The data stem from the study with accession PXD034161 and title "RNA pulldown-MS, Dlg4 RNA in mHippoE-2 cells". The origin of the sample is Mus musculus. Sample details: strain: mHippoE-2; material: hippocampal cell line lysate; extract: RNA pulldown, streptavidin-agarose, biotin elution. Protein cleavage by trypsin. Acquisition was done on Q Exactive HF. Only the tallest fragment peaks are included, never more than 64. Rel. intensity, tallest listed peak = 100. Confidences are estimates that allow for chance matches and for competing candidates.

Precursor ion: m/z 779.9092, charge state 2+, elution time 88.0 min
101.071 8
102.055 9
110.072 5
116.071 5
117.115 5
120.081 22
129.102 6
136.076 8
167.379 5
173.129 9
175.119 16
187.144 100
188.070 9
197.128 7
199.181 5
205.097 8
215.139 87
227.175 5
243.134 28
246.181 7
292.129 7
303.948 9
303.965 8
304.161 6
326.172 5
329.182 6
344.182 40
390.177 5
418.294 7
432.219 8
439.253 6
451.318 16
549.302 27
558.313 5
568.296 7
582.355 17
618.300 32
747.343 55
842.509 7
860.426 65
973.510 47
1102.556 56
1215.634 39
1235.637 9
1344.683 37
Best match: TLELELLEWQER
Confidence: 99%
Modified residues: none | Cleavages seen: 10 of 11 | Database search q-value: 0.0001 | Species: Mus musculus | Precursor neutral mass: 1557.804 Da
Fragment matches:
- imm Q, 101.07
- imm E, 102.06
- y1, 175.12
- a2, 187.14
- b2-H2O, 197.13
- int. LL-CO, 199.18
- b2, 215.14
- int. LL, 227.18
- int. LE, 243.13
- y2, 304.16
- b3-H2O, 326.17
- b3, 344.18
- y3, 432.22
- b4-H2O, 439.25
- b5-H2O, 568.30
- y4, 618.30
- y5, 747.34
- y6, 860.43
- y7, 973.51
- y8, 1102.56
- y9, 1215.63
- y10, 1344.68